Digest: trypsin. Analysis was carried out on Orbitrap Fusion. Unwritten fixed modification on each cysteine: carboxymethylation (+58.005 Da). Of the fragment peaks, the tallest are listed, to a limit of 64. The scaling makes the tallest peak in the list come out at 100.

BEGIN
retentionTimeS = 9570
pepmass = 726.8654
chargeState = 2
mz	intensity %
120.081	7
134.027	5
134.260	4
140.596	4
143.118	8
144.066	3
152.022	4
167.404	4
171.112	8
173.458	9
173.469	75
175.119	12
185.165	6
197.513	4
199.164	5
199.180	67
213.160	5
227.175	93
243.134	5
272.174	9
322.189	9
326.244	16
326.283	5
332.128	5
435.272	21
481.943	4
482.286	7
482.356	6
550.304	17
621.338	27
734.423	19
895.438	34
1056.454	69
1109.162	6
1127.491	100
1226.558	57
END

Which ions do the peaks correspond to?
175.119 y(1) +R, 322.189 y(2) +F, 435.272 y(3) +I, 550.304 y(4) +D, 621.338 y(5) +A, 734.423 y(6) +L, 895.438 y(7) +C, 1056.454 y(8) +C, 1127.491 y(9) +A, 1226.558 y(10) +V, 227.175 b(2) +LL, 326.244 b(3) +V, 199.180 a(2), 143.118 int(VA-CO), 171.112 int(VA), 185.165 int(LV-CO), 213.160 int(LV), 332.128 int(VAC), 120.081 imm. F

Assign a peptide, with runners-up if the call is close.
LLVACCLADIFR, high, 99%

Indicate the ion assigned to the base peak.
Ion: y(9). m/z: 1127.491. Corresponds to the last 9 residues (ACCLADIFR), charge 1+.

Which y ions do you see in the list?
y1, y2, y3, y4, y5, y6, y7, y8, y9 and y10.

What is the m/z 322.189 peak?
Peak at m/z 322.189, assigned y(2): the last 2 residues (FR), charge 1+.